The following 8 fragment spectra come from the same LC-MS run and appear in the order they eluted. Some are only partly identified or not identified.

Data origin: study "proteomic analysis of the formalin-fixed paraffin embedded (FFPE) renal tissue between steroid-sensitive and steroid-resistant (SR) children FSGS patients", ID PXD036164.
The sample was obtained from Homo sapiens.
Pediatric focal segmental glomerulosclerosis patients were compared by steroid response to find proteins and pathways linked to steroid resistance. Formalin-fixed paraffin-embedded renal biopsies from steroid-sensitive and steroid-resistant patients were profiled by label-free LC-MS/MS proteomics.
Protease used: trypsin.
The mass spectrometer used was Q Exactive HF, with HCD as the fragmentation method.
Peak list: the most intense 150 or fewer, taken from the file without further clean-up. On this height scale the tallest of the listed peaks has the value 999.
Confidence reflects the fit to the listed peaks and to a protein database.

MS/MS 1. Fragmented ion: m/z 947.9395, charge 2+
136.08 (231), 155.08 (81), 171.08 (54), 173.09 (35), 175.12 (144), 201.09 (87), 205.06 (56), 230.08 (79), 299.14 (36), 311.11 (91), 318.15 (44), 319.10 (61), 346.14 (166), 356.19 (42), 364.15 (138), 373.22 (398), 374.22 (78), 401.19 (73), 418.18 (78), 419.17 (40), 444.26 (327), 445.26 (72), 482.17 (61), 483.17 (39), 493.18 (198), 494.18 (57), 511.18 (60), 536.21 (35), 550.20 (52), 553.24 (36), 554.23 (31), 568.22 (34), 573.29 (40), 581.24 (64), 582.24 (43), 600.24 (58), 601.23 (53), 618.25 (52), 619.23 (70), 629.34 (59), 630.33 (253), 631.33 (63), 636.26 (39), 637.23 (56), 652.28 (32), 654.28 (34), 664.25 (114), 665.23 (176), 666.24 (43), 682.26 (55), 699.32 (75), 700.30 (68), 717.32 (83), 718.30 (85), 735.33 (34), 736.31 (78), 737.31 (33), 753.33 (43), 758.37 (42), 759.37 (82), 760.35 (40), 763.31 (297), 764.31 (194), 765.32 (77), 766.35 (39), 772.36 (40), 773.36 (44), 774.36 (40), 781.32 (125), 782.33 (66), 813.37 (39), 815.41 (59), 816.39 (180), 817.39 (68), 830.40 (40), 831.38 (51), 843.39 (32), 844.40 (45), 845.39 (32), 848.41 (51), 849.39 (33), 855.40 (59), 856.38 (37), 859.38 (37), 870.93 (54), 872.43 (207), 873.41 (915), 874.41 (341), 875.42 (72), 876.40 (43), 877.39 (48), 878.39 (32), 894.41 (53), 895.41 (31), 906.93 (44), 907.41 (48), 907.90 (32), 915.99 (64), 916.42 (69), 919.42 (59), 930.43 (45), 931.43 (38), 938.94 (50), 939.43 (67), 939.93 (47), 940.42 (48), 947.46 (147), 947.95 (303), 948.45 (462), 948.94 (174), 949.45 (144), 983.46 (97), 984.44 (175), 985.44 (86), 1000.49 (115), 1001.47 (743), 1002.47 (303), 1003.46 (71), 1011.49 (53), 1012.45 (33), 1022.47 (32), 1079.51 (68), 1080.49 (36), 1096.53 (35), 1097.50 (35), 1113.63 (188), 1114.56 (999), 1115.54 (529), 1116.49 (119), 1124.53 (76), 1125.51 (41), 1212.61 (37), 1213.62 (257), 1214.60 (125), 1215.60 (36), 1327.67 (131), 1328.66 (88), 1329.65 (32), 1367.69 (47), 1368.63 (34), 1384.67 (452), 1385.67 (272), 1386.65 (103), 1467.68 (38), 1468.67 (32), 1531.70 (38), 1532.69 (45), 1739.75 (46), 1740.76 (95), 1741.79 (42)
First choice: EAYM[Oxidation]GNVLQGGEGQ[Deamidated]APTR (confident, 98%)
Formula: C78H123N23O30S | Precursor error: +6.2 ppm | Organism: Homo sapiens
Fragment matches: 175.12: y1 | 373.22: y3 | 444.26: y4 | 630.33: y6 | 759.37: y7 | 816.39: y8 | 873.41: y9 | 1001.47: y10 | 1114.56: y11 | 1213.62: y12 | 1327.67: y13 | 1384.67: y14 | 201.09: b2 | 364.15: b3 | 511.18: b4 | 568.22: b5 | 682.26: b6 | 781.32: b7 | 894.41: b8 | 1022.47: b9 | 356.19: y3-NH3 | 855.40: y9-H2O | 856.38: y9-NH3 | 983.46: y10-H2O | 984.44: y10-NH3 | 1096.53: y11-H2O | 346.14: b3-H2O | 493.18: b4-H2O | 550.20: b5-H2O | 618.25: b6-CH4SO | 664.25: b6-H2O | 665.23: b6-NH3 | 717.32: b7-CH4SO | 763.31: b7-H2O | 876.40: b8-H2O | 877.39: b8-NH3 | 173.09: a2 | 753.33: a7 | 938.94: precursor-H2O^2 | 939.43: precursor-NH3^2 | 947.95: precursor^2 | 205.06: int(M[Oxidation]G) | 311.11: int(YM[Oxidation]) | 418.18: int(M[Oxidation]GNV) | 482.17: int(YM[Oxidation]GN) | 136.08: imm Y | 374.22: y3 isotope | 445.26: y4 isotope | 483.17: int(YM[Oxidation]GN) isotope | 631.33: y6 isotope | 666.24: b6-NH3 isotope | 782.33: b7 isotope | 817.39: y8 isotope | 874.41: y9 isotope | 875.42: y9 2nd isotope | 878.39: b8-NH3 isotope | 895.41: b8 isotope | 939.93: precursor-NH3^2 isotope | 940.42: precursor-NH3^2 2nd isotope | 948.45: precursor^2 isotope | 985.44: y10-NH3 isotope | 1002.47: y10 isotope | 1385.67: y14 isotope

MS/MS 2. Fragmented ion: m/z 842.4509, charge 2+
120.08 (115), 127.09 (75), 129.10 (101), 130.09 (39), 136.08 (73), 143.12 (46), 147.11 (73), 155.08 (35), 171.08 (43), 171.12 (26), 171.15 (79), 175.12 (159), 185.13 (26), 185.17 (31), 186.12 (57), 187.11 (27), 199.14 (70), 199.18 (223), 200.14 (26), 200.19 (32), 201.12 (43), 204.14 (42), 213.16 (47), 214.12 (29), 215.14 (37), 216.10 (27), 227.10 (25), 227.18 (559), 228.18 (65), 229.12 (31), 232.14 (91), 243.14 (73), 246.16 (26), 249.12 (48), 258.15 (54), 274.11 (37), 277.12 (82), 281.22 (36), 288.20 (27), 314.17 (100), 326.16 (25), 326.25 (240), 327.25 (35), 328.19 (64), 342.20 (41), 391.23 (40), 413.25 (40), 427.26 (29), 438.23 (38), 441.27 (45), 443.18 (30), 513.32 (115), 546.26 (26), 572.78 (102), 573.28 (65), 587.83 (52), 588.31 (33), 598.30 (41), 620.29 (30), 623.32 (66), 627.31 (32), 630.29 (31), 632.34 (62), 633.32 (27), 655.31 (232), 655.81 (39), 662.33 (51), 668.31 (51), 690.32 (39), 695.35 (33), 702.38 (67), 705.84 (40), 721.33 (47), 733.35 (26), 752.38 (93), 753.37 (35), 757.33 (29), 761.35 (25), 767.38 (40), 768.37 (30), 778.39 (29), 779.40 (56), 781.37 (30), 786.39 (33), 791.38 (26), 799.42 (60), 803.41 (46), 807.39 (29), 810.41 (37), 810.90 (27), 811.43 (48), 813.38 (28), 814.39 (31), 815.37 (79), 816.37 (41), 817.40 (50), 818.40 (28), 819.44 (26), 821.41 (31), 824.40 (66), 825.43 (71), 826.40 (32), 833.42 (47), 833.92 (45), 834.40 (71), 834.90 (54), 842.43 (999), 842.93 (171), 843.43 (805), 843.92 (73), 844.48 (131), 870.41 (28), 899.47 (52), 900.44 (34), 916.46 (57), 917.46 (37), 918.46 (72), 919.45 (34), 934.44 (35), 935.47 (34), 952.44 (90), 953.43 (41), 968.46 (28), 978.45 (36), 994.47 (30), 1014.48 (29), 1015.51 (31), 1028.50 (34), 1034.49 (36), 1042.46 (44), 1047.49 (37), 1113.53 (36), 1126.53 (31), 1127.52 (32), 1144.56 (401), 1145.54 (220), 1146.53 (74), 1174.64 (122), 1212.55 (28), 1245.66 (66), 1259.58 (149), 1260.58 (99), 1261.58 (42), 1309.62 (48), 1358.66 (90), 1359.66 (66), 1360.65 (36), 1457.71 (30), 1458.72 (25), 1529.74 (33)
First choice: LLVVDPETDE[Carbamidomethyl]QLQK (leaning, 65%); else LLVVDPETD[Carbamidomethyl]EQLQK (doubtful, 5%)
Too few site-determining ions to place the modification firmly.
Fragment matches (top candidate): 147.11: y1 | 702.38: y5 | 817.40: y6 | 918.46: y7 | 1047.49: y8 | 1144.56: y9 | 572.78: y9^2 | 1259.58: y10 | 630.29: y10^2 | 1358.66: y11 | 1457.71: y12 | 227.18: b2 | 326.25: b3 | 129.10: y1-H2O | 130.09: y1-NH3 | 900.44: y7-H2O | 1126.53: y9-H2O | 1127.52: y9-NH3 | 199.18: a2 | 314.17: int(VVD) | 443.18: int(DPET) | 200.19: a2 isotope | 228.18: b2 isotope | 327.25: b3 isotope | 573.28: y9^2 isotope | 919.45: y7 isotope | 1260.58: y10 isotope | 1261.58: y10 2nd isotope | 1359.66: y11 isotope | 1360.65: y11 2nd isotope | 1458.72: y12 isotope

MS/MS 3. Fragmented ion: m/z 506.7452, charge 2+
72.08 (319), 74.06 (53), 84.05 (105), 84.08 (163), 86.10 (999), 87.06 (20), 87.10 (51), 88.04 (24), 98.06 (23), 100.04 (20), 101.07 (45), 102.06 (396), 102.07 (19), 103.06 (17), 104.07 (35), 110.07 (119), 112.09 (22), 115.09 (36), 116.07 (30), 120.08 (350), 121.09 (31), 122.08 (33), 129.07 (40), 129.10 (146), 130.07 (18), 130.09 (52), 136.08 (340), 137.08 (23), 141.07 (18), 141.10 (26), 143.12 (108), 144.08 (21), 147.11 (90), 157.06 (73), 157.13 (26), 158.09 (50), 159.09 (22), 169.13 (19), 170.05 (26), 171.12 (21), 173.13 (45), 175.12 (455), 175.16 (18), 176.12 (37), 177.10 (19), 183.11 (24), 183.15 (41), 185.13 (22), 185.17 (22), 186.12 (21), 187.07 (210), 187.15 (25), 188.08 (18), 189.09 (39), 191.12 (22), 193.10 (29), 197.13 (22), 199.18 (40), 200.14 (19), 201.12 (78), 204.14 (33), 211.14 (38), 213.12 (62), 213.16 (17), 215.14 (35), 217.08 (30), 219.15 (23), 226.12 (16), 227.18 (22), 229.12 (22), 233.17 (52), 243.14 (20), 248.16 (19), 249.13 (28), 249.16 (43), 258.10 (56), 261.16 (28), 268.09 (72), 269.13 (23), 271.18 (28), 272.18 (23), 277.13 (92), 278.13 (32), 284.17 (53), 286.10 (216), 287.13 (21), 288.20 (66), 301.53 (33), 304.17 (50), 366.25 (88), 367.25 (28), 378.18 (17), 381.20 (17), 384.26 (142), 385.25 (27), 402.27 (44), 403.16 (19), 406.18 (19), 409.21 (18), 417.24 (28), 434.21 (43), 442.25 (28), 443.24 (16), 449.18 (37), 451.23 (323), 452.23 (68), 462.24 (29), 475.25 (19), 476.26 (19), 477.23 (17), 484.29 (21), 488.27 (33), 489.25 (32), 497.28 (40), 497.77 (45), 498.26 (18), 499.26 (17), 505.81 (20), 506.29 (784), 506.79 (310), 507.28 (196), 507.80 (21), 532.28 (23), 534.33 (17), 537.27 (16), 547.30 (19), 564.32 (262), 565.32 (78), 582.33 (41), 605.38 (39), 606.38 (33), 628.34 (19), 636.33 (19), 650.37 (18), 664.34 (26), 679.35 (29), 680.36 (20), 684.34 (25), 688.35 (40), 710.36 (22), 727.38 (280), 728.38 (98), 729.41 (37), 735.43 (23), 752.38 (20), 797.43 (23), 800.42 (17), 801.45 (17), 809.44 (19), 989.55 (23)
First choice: [Formyl]-AGEYIFER (fairly confident, 85%)
Formula: C46H65N11O15 | Precursor error: +9.6 ppm | Organism: Homo sapiens
Fragment matches: 175.12: y1 | 304.17: y2 | 451.23: y3 | 564.32: y4 | 727.38: y5 | 100.04: b1 | 157.06: b2 | 286.10: b3 | 449.18: b4 | 158.09: y1-NH3 | 434.21: y3-NH3 | 710.36: y5-NH3 | 268.09: b3-H2O | 129.07: a2 | 187.07: int(GE) | 233.17: int(IF-CO) | 261.16: int(IF) | 84.05: imm E-H2O | 86.10: imm L/I | 102.06: imm E | 112.09: imm R-NH3 | 120.08: imm F | 136.08: imm Y | 87.10: imm L/I isotope | 103.06: imm E isotope | 121.09: imm F isotope | 137.08: imm Y isotope | 176.12: y1 isotope | 188.08: int(GE) isotope | 452.23: y3 isotope | 565.32: y4 isotope | 728.38: y5 isotope

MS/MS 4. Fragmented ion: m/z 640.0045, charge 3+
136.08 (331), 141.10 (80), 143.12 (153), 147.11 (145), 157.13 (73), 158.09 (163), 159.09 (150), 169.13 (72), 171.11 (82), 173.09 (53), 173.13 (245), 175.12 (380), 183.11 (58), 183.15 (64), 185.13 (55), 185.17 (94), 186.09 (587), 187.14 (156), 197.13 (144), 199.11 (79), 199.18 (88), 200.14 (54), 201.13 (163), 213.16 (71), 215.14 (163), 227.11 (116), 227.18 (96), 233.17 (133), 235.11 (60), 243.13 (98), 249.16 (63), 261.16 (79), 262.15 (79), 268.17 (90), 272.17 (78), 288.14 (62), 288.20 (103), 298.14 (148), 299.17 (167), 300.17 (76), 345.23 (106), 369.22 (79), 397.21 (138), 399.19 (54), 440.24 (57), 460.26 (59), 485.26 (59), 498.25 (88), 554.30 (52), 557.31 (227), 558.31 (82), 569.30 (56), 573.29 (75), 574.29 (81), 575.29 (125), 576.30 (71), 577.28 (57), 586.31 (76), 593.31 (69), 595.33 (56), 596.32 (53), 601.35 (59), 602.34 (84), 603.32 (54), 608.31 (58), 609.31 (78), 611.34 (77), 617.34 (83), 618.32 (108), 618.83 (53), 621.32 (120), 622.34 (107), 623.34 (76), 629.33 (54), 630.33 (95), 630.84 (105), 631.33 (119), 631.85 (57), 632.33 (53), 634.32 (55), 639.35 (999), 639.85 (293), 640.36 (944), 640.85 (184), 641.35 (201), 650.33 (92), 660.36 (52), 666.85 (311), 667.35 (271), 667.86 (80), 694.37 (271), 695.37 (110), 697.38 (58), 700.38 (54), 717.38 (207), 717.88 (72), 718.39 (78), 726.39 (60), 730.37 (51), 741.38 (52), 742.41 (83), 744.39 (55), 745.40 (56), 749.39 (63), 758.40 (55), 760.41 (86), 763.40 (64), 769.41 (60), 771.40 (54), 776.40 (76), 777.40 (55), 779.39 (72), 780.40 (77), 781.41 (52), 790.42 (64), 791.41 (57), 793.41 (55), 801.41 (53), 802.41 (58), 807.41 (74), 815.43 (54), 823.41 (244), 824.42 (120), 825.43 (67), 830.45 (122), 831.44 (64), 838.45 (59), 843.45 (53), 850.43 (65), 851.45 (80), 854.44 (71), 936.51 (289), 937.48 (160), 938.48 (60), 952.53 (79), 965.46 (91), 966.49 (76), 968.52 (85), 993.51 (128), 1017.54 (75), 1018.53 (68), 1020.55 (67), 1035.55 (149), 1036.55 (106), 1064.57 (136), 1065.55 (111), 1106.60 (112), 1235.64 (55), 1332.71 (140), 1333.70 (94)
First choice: [Carbamidomethyl]-AGLWTPEAVIEHPDAVR (leaning, 75%)
Fragment matches: 175.12: y1 | 345.23: y3 | 460.26: y4 | 557.31: y5 | 694.37: y6 | 823.41: y7 | 936.51: y8 | 1035.55: y9 | 1106.60: y10 | 1235.64: y11 | 618.32: y11^2 | 1332.71: y12 | 666.85: y12^2 | 717.38: y13^2 | 186.09: b2 | 299.17: b3 | 485.26: b4 | 586.31: b5 | 1017.54: y9-H2O | 1018.53: y9-NH3 | 609.31: y11-H2O^2 | 801.41: y14-H2O^2 | 158.09: a2 | 558.31: a5 | 634.32: precursor-NH3^3 | 298.14: int(PEA) | 397.21: int(PEAV) | 399.19: int(TPEA) | 159.09: imm W | 618.83: y11^2 isotope | 667.35: y12^2 isotope | 667.86: y12^2 2nd isotope | 695.37: y6 isotope | 717.88: y13^2 isotope | 718.39: y13^2 2nd isotope | 1333.70: y12 isotope

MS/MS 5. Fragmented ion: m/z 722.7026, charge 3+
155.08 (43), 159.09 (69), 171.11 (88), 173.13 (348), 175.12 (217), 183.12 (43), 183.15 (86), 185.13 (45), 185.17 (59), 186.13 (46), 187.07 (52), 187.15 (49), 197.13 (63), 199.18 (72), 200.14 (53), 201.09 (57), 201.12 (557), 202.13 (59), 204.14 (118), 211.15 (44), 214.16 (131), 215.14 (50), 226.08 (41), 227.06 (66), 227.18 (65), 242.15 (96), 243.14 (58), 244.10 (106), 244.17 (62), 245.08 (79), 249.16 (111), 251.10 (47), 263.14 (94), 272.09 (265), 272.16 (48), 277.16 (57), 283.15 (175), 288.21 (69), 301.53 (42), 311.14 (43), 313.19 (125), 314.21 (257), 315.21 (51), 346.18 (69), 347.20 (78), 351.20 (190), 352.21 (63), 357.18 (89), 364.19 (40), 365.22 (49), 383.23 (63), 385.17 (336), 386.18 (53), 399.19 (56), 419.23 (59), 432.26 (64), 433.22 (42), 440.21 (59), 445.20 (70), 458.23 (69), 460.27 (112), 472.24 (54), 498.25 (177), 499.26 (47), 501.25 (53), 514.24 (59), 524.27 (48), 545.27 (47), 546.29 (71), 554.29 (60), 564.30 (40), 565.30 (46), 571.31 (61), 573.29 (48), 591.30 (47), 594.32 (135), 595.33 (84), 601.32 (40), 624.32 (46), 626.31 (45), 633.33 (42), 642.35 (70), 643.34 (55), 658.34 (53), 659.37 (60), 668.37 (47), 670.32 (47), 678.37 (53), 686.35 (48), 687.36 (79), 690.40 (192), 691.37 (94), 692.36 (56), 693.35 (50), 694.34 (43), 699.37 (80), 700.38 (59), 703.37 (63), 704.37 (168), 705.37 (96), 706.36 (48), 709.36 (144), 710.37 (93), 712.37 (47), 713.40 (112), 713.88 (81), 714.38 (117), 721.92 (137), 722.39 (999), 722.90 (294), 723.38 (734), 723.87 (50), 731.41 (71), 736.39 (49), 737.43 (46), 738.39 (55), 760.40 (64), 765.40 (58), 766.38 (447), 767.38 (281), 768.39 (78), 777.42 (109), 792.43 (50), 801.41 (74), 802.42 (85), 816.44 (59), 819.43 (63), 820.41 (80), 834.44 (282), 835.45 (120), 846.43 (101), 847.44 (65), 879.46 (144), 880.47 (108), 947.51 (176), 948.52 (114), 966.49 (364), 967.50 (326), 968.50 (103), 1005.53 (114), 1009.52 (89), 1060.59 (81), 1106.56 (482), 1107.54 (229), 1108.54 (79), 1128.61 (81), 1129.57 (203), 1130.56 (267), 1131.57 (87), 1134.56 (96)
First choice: [Carbamidomethyl]-ALSEIAGM[Oxidation]TLPYDTLDQVR (tentative, 40%)
Fragment matches: 175.12: y1 | 731.41: y6 | 846.43: y7 | 1106.56: y9 | 242.15: b2 | 458.23: b4 | 571.31: b5 | 642.35: b6 | 699.37: b7 | 713.40: y6-H2O | 714.38: y6-NH3 | 545.27: y9-NH3^2 | 601.32: y10-H2O^2 | 440.21: b4-H2O | 214.16: a2 | 700.38: b7 isotope | 847.44: y7 isotope

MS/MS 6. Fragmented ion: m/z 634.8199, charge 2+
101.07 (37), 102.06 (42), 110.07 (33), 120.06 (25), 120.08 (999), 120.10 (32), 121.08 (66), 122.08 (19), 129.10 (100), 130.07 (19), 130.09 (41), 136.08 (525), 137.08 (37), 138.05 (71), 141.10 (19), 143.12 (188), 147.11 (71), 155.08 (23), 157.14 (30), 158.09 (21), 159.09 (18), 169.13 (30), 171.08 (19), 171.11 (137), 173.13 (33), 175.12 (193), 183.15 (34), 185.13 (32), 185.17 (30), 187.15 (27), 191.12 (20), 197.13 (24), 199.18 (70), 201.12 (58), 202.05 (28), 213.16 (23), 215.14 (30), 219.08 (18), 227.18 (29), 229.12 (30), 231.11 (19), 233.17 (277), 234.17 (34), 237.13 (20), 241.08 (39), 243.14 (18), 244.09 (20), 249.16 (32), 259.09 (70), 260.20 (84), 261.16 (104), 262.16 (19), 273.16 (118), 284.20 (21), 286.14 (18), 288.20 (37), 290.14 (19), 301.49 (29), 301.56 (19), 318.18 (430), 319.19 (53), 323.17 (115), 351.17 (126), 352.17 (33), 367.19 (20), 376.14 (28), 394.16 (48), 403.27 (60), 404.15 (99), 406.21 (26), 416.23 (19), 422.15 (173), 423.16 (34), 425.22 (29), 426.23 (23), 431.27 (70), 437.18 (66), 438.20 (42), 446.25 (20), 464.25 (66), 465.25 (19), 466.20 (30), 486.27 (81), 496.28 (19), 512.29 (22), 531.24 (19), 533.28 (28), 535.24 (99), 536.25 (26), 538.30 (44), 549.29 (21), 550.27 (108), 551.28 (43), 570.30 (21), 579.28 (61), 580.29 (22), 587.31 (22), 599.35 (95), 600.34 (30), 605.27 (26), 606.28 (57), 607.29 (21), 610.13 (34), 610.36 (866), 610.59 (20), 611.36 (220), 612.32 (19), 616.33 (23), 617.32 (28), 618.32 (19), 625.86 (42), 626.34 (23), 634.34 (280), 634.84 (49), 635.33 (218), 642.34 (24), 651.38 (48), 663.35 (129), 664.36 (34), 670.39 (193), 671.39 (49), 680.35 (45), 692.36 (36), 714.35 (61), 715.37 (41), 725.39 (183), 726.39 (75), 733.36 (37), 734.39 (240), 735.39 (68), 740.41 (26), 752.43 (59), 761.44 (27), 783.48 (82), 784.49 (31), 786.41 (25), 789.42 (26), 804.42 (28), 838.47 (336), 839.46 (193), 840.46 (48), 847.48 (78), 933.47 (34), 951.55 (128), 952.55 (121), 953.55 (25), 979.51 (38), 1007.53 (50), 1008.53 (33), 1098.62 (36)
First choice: [Formyl]-ETYLAILM[Oxidation]DR (fairly confident, 85%)
Formula: C55H89N13O19S | Precursor error: +10.6 ppm | Organism: Homo sapiens
Fragment matches: 175.12: y1 | 290.14: y2 | 437.18: y3 | 550.27: y4 | 663.35: y5 | 734.39: y6 | 847.48: y7 | 259.09: b2 | 422.15: b3 | 535.24: b4 | 606.28: b5 | 158.09: y1-NH3 | 486.27: y4-CH4SO | 599.35: y5-CH4SO | 323.17: y5-H2O^2 | 670.39: y6-CH4SO | 783.48: y7-CH4SO | 241.08: b2-H2O | 404.15: b3-H2O | 394.16: a3 | 102.06: imm E | 136.08: imm Y | 137.08: imm Y isotope | 607.29: b5 isotope | 664.36: y5 isotope | 735.39: y6 isotope | 784.49: y7-CH4SO isotope

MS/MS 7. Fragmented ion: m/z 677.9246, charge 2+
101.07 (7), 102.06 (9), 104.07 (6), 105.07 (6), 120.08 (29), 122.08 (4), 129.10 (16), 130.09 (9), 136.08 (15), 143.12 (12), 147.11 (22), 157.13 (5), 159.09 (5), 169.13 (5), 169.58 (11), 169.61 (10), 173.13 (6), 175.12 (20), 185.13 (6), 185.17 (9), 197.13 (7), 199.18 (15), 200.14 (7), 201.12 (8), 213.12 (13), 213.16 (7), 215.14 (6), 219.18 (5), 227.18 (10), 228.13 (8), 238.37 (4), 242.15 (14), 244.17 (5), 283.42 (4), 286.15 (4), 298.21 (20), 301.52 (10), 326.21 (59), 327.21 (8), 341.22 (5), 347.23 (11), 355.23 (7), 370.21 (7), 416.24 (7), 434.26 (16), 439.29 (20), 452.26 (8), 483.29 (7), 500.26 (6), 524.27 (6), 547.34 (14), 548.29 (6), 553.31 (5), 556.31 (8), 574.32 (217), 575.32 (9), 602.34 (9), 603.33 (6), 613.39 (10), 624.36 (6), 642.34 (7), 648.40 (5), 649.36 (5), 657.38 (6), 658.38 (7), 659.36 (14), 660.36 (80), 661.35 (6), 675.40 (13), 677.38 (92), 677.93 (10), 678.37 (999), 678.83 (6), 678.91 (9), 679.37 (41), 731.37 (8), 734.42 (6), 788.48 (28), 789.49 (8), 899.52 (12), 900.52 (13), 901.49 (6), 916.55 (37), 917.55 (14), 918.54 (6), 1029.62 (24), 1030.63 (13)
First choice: [Formyl]-LALIQLQISSIK (fairly confident, 90%)
Formula: C62H111N15O18 | Precursor error: +8.5 ppm | Organism: Homo sapiens
Fragment matches: 147.11: y1 | 347.23: y3 | 434.26: y4 | 547.34: y5 | 675.40: y6 | 788.48: y7 | 916.55: y8 | 1029.62: y9 | 213.12: b2 | 326.21: b3 | 439.29: b4 | 129.10: y1-H2O | 130.09: y1-NH3 | 657.38: y6-H2O | 658.38: y6-NH3 | 899.52: y8-NH3 | 185.13: a2 | 298.21: a3 | 355.23: int(LIQ) | 101.07: imm Q | 327.21: b3 isotope | 789.49: y7 isotope | 900.52: y8-NH3 isotope | 917.55: y8 isotope | 918.54: y8 2nd isotope | 1030.63: y9 isotope

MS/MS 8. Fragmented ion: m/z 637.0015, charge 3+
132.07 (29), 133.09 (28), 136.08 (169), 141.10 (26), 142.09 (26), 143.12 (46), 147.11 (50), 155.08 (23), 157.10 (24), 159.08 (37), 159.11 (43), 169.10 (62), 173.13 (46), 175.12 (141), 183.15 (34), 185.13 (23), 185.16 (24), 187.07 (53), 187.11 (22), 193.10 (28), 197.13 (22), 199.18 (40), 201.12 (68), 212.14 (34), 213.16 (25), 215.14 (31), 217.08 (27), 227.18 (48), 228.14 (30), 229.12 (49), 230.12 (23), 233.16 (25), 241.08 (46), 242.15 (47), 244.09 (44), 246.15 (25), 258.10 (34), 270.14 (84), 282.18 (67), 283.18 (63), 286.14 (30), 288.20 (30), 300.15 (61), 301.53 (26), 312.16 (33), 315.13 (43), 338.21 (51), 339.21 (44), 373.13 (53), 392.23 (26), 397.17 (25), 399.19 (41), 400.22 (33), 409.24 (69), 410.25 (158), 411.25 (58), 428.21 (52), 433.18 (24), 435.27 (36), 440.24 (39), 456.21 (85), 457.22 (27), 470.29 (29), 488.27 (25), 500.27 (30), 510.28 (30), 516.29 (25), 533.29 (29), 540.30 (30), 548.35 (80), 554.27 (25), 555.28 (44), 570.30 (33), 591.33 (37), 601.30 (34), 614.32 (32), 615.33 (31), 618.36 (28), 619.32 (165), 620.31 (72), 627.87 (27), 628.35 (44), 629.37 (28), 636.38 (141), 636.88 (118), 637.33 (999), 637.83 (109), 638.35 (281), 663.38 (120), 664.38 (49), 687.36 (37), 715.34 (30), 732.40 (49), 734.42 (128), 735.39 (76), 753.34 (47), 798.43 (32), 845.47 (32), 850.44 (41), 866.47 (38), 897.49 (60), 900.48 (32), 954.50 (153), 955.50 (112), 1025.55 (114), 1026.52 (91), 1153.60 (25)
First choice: [Formyl]-IQEGVESLAGYADIFLR (fairly confident, 90%)
Formula: C86H133N21O28 | Precursor error: +10.3 ppm | Organism: Homo sapiens
Fragment matches: 175.12: y1 | 435.27: y3 | 548.35: y4 | 663.38: y5 | 734.42: y6 | 897.49: y7 | 954.50: y8 | 1025.55: y9 | 142.09: b1 | 270.14: b2 | 399.19: b3 | 456.21: b4 | 555.28: b5 | 440.24: y7-H2O^2 | 753.34: b7-H2O | 242.15: a2 | 428.21: a4 | 300.15: int(ADI) | 136.08: imm Y | 664.38: y5 isotope | 955.50: y8 isotope